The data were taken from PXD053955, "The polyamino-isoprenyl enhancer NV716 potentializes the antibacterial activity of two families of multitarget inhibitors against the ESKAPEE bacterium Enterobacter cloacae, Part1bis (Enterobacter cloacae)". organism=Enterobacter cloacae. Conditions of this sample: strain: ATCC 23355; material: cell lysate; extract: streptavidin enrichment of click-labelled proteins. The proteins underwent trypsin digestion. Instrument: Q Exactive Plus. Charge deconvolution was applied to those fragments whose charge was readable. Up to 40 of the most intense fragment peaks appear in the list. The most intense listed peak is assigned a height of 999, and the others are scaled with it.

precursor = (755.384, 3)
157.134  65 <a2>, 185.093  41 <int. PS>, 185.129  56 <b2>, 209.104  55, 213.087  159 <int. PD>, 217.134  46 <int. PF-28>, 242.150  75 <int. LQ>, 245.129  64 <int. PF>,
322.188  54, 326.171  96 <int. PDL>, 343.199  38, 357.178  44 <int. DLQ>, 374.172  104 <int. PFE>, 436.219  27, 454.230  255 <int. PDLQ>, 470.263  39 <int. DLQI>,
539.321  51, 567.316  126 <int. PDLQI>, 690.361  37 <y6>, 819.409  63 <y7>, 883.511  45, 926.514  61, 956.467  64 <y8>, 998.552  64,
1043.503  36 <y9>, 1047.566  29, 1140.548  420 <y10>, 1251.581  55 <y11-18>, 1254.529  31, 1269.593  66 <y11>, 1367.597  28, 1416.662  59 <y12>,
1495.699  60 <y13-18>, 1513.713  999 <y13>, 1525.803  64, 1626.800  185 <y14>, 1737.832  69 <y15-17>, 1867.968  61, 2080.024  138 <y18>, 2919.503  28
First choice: IAPDLQIPFEPSHENMANLK - very high, 99%
PTMs: none; Intensity explained: 84%; Bonds covered: 10 of 19; Observed mass: 2263.130 Da